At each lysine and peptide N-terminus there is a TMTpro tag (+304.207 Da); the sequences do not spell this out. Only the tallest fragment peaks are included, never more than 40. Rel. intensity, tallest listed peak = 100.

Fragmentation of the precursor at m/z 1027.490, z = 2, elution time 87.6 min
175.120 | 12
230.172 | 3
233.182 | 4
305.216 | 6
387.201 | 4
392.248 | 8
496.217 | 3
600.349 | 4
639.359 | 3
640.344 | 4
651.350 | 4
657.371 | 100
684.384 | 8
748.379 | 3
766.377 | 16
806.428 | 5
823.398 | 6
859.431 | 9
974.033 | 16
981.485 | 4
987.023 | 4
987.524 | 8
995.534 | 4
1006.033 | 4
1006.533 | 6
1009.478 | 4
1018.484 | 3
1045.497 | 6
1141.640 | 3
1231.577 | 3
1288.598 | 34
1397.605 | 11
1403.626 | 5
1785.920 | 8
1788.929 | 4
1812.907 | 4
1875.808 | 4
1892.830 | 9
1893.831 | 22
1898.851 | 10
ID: SMQDGWGESDGPVTGAR - firm
Elemental formula: C79[13C]7H133N23[15N]2O31S; Share of listed intensity explained: 65%; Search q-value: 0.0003; Neutral mass: 2052.965 Da
Peak labels:
y1: 175.120
y6: 600.349
y7: 657.371
y9: 859.431
y11: 1045.497
y12: 1231.577
y13: 1288.598
y14: 1403.626
b1: 392.248
b3: 651.350
b4: 766.377
b5: 823.398
b6: 1009.478
b10: 1397.605
y4-NH3: 387.201
y7-H2O: 639.359
y7-NH3: 640.344
a6: 981.485
parent-H2O++: 1018.484
cleaved tag: 305.216

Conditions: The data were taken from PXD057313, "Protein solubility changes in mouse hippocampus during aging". This sample is of Mus musculus origin. The sample: run type: fraction series; material: hippocampus; fraction: 27. Proteins were proteolysed with trypsin. Instrument: Orbitrap Exploris 480, HCD.